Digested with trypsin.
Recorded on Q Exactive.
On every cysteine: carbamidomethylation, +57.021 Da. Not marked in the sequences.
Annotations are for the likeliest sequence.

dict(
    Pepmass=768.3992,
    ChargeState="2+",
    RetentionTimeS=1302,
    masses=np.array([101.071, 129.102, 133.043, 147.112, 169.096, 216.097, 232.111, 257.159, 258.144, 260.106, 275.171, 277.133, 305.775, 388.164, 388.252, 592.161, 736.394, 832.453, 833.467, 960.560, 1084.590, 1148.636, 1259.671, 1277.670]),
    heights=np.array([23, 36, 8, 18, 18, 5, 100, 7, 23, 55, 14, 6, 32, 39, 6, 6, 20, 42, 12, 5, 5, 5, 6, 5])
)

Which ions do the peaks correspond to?
y1 = 147.112 | y2 = 275.171 | y3 = 388.252 | y7 = 832.453 | y8 = 960.560 | y10 = 1148.636 | b2 = 260.106 | b3 = 388.164 | y1-H2O = 129.102 | y2-H2O = 257.159 | y2-NH3 = 258.144 | y11-NH3 = 1259.671 | a1 = 133.043 | a2 = 232.111 | internal-QS = 216.097 | imm Q = 101.071

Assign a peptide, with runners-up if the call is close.
CVQSTKPSLM(+15.99)IQK
How sure: 0.99

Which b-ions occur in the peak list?
b2 and b3.